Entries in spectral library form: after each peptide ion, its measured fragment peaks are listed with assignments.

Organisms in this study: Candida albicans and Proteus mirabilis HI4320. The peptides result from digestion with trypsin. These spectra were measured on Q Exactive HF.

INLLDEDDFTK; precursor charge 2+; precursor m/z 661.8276
120.081 381 imm. F
124.077 45
129.102 276 y1-H2O
130.087 97 y1-NH3
136.076 58
141.102 86
142.282 36
146.096 59
147.113 143 y1
155.118 47
157.461 36
159.076 51
159.091 40
169.135 44
171.111 35
175.120 126
183.113 251
187.072 83
199.180 88
200.139 354 a2
201.124 107 internal LD-CO
204.133 49
211.107 176 b2-NH3
212.140 46
215.141 46
216.098 49
217.081 45 internal DE-CO
218.637 50
228.135 999 b2
229.118 105 internal LD
230.150 81 y2-H2O
235.107 59 internal DF-CO
245.077 133 internal DE
245.163 36
248.160 186 y2
263.103 44 internal DF
296.197 219
302.098 45
324.192 48 b3-NH3
328.982 45
341.218 138 b3
342.095 48
342.203 57 internal LLD
345.103 39
360.108 115
395.229 163 y3
409.280 98
461.159 50
475.130 122 internal DEDD
510.259 192 y4
576.191 38
588.213 56
594.203 41
622.200 55
625.277 81 y5
628.045 40
687.374 56
736.312 55 y6-H2O
754.323 127 y6
800.466 48
869.353 313 y7
982.439 173 y8
1095.526 88 y9
1210.562 46
Reliability: 0.99

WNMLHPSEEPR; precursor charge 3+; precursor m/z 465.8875
120.081 559
130.065 420
132.081 359
136.076 488
142.065 70
159.091 691 imm. W
165.054 155
170.060 999
170.092 149
175.118 199 y1
182.081 138
193.097 168
206.156 48
210.857 50
214.098 82
217.081 55
217.631 124
218.095 131
223.154 54
234.124 75
239.081 86
246.089 144
251.149 76
254.160 112 y2-H2O
255.144 219 y2-NH3
272.141 71
272.171 782 y2
283.143 67
284.103 102 b2-NH3
338.471 50
377.191 170
401.213 107 y3
443.176 84 internal PSEE
530.255 71 y4
574.307 155
602.297 131
617.286 277 y5
714.342 701 y6
721.379 163
851.394 92 y7
1148.584 57
1194.820 67
Reliability: 0.99

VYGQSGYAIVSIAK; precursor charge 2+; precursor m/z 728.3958
120.081 175
129.102 140 y1-H2O
130.086 61 y1-NH3
136.076 999 imm. Y
147.113 154 y1
169.062 27
175.119 53
185.128 44 internal AI
186.087 61 internal GQ
193.097 27 internal YG-CO
197.220 32
199.071 44
200.141 32 y2-H2O
201.124 165 y2-NH3
207.110 25
218.150 112 y2
221.092 162 internal YG
229.118 91
235.145 393 a2
238.119 40
242.150 39
244.166 67
263.109 42
263.137 139 b2
292.129 109 internal GYA
300.155 27
308.124 72 internal SGY
317.182 37
319.141 121
320.159 26 b3
331.236 37 y3
334.139 35
349.150 46 internal YGQ
369.133 25
379.161 86 internal SGYA
381.181 28
388.218 32
391.160 43
405.216 27 internal GYAI
418.267 143 y4
419.152 44
452.214 38
464.250 37
492.244 48
517.333 131 y5
523.255 39
562.259 39
630.430 65 y6
701.454 100 y7
758.399 39
870.577 29
921.550 45 y9
960.018 30
976.507 30
994.511 37
1008.577 46 y10
1043.560 29
1193.636 45 y12
1194.657 35
1330.648 30
Reliability: 0.99

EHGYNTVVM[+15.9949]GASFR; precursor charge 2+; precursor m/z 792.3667
136.062 49
136.076 55 imm. Y
152.057 69
156.077 79
158.093 40 y1-NH3
159.100 46
166.061 124
175.119 175 y1
176.082 235
193.097 38
194.092 84
195.087 144 internal HG
204.077 89
221.103 630
223.083 49
231.088 52
239.114 157 a2
249.098 999 b2-H2O
250.078 147
250.105 51
267.109 992 b2
305.161 51 y2-NH3
306.119 460 b3-H2O
322.187 58 y2
324.130 525 b3
340.141 47
392.194 61 y7 2+
409.218 89 y3
418.175 38
424.164 40
441.187 267
459.200 86 a4
469.183 95 b4-H2O
480.257 43 y4
487.191 40 b4
537.279 216 y5
538.203 41
555.233 38
583.225 128 b5-H2O
593.289 44
601.237 37 b5
603.289 39
620.315 237 y6-CH4SO
666.265 134
667.253 91
684.306 105 y6
685.286 37
719.383 397 y7-CH4SO
738.326 43
743.350 41
765.335 39
766.327 46
783.375 143 y7
818.451 251 y8-CH4SO
882.445 88 y8
919.497 263 y9-CH4SO
983.491 70 y9
1016.515 73
1033.540 340 y10-CH4SO
1097.545 83 y10
1196.608 165 y11-CH4SO
1236.597 65
1253.626 602 y12-CH4SO
1317.628 116 y12
Reliability: 0.99